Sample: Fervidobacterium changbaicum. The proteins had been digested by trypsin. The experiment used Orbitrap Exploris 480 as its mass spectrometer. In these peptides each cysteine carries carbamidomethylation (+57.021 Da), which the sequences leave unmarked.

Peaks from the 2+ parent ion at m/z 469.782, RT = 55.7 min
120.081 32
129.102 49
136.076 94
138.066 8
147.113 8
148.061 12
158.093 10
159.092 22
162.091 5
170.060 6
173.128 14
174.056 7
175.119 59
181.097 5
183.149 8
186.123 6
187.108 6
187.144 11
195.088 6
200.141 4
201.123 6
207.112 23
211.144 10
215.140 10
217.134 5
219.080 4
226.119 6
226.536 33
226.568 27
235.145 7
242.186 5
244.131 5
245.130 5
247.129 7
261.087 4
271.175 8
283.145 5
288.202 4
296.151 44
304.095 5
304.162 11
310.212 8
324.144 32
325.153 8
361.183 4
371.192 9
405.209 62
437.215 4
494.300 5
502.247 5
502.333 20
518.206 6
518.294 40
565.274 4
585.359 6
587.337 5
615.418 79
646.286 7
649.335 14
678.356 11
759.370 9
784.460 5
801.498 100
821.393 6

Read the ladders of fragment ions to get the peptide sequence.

The precursor at m/z 469.782 with charge 2+ has a neutral mass of 937.549 Da.

y ions, from the C-terminus, starting at water plus a proton (19.018):
y1 175.119: +156.101 = R
y2 288.202: +113.083 = L/I
y4 502.333: +214.131 = maybe L/I + T; order not shown
y5 615.418: +113.085 = L/I
y6 801.498: +186.080 = W
From the last y ion to the whole peptide (MH+): 137.06 = H

That gives HWL(214.131 Da)LR; these steps do not settle the rest. Leu and Ile weigh the same, so both are written L.

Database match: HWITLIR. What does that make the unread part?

TL weighs 214.132, for the gap of 214.131.
Calculated mass 937.550 Da; observed 937.549 Da.

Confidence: 98%
What each peak is:
158.09: y1-NH3
159.09: imm. W
175.12: y1
271.18: y2-NH3
288.20: y2
296.15: a2
324.14: b2
502.33: y4
615.42: y5
784.46: y6-NH3
801.50: y6